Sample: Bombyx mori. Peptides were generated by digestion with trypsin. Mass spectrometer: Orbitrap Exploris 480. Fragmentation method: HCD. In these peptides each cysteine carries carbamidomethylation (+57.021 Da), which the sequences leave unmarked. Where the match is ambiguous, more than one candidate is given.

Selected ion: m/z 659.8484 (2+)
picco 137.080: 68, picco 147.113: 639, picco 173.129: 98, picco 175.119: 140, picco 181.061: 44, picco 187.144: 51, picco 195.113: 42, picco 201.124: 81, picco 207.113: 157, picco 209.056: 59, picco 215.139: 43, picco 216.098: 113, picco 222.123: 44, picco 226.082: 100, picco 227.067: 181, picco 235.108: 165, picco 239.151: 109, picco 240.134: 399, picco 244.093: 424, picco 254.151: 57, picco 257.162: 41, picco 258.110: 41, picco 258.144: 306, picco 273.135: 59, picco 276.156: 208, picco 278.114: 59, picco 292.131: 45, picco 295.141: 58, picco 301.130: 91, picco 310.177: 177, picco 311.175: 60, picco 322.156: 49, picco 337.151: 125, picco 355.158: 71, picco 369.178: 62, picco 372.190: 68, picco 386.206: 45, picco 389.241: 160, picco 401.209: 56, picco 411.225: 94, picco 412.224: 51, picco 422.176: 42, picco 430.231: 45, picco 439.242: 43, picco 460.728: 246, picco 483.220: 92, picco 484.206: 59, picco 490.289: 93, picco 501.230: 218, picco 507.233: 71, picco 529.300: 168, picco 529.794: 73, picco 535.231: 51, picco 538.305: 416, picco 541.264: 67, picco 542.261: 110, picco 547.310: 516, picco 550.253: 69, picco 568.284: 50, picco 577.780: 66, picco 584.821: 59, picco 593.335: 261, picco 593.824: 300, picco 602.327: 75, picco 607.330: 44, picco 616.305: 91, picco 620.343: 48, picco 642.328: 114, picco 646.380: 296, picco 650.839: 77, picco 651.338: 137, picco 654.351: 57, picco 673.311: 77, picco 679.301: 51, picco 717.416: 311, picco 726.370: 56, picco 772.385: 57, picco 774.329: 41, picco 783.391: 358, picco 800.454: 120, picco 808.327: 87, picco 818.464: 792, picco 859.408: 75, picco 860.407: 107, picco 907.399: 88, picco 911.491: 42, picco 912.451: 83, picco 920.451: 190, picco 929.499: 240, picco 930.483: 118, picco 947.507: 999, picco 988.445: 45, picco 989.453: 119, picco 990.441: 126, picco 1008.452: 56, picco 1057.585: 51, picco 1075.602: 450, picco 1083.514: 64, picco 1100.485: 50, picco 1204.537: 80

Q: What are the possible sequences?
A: DQKETAVGTLEK
Confidence: secure, 99%

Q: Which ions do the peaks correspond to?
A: y1 = 147.113 | internal TL-CO = 187.144 | internal TL = 215.139 | a2 = 216.098 | b2-H2O = 226.082 | b2-NH3 = 227.067 | b2 = 244.093 | internal QK = 257.162 | y2-H2O = 258.144 | y2 = 276.156 | b3-NH3 = 355.158 | b3 = 372.190 | internal QKE = 386.206 | y3 = 389.241 | internal KETA = 430.231 | b4-H2O = 483.220 | b4-NH3 = 484.206 | y4 = 490.289 | b4 = 501.230 | y5-H2O = 529.300 | y10-NH3(2+) = 529.794 | y10(2+) = 538.305 | y5 = 547.310 | y11-NH3(2+) = 593.824 | y6 = 646.380 | p-H2O(2+) = 650.839 | p-NH3(2+) = 651.338 | b6 = 673.311 | y7 = 717.416 | b7 = 772.385 | y8-H2O = 800.454 | y8 = 818.464 | b9-H2O = 912.451 | y9-H2O = 929.499 | y9-NH3 = 930.483 | y9 = 947.507 | y10-H2O = 1057.585 | y10 = 1075.602

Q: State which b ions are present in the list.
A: b2, b3, b4, b6 and b7.

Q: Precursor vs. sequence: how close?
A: The error is +3.5 ppm, given a calculated m/z of 659.8461.